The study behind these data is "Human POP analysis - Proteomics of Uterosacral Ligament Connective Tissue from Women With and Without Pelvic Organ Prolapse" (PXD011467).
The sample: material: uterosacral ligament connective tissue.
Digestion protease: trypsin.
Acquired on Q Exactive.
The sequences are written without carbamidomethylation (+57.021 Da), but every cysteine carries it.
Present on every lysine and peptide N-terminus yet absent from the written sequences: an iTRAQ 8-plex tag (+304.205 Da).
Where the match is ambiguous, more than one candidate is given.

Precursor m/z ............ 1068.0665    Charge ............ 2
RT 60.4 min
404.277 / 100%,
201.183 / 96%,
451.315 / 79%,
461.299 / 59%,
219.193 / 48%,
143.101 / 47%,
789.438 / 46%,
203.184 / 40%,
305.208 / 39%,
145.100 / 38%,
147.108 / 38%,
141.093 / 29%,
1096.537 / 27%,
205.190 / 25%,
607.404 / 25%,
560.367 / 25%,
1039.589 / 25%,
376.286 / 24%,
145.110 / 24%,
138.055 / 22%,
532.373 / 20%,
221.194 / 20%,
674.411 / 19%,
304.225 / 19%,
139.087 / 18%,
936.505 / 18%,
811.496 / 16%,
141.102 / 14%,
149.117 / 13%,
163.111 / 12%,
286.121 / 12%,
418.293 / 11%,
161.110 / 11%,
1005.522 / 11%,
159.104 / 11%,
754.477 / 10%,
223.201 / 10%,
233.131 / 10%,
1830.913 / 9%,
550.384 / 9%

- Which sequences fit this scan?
  VGVNDFCPMGFGVK
Reliability: secure, 99%

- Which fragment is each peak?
  286.121 PMG internal | 376.286 a_1+ | 404.277 b_1+ | 451.315 y_1+ | 461.299 b_2+ | 532.373 a_3+ | 550.384 y_2+ | 560.367 b_3+ | 607.404 y_3+ | 674.411 b_4+ | 754.477 y_4+ | 789.438 b_5+ | 811.496 y_5+ | 936.505 b_6+ | 1039.589 y_7+ | 1096.537 b_7+

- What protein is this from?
  Biglycan (BGN, P21810), residues 315 to 328.

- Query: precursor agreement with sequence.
  The mass error is +0.9 ppm, as the calculated m/z is 1068.0655.

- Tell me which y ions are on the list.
  y1, y2, y3, y4, y5 and y7.